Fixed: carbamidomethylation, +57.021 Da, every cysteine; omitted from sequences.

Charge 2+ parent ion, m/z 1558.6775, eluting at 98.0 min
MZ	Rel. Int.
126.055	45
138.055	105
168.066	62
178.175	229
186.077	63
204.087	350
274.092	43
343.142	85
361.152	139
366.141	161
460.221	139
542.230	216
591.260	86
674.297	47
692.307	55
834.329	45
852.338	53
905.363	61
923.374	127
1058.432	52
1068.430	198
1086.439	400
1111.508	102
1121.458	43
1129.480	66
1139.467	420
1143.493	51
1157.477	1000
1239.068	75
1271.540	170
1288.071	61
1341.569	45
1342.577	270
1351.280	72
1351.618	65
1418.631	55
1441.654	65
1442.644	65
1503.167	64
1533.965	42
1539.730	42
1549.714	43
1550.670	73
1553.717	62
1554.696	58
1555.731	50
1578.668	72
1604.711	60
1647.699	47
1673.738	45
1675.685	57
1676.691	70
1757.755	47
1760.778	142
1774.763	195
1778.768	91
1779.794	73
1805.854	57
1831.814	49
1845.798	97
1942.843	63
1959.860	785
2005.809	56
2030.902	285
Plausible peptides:
1) SSWVMTCAYAPSGNYVACGGLDNICSIY	0.99
Theoretical neutral mass: 3115.3184 Da
Bonds covered: 15 of 27
Cleavage: one end was not made by the enzyme
Order not fixed by the main ion series: S1-W3, P11-S12, G13-N14, G19-I24, C25-Y28
Peak annotations: 343.142 b3-H2O, 361.152 b3, 460.221 b4, 542.230 y4, 591.260 b5, 674.297 b6-H2O, 692.307 b6, 834.329 b7-H2O, 852.338 b7, 905.363 b8-H2O, 923.374 b8, 1068.430 b9-H2O, 1086.439 b9, 1111.508 y10, 1129.480 a10, 1139.467 b10-H2O, 1157.477 b10, 1271.540 y11, 1341.569 b12, 1342.577 y12, 1441.654 y13, 1604.711 y14, 1647.699 a15, 1675.685 b15, 1676.691 b15 isotope, 1774.763 b16, 1845.798 b17, 1942.843 y18-NH3, 1959.860 y18, 2005.809 b18, 2030.902 y19

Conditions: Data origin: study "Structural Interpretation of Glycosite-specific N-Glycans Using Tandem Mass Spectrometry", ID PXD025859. Sample details: organism: Mus musculus; material: brain; treatment: untreated; extract: MAX glycopeptide enrichment. Digested with trypsin. How were the spectra acquired? On Orbitrap Fusion Lumos, using HCD.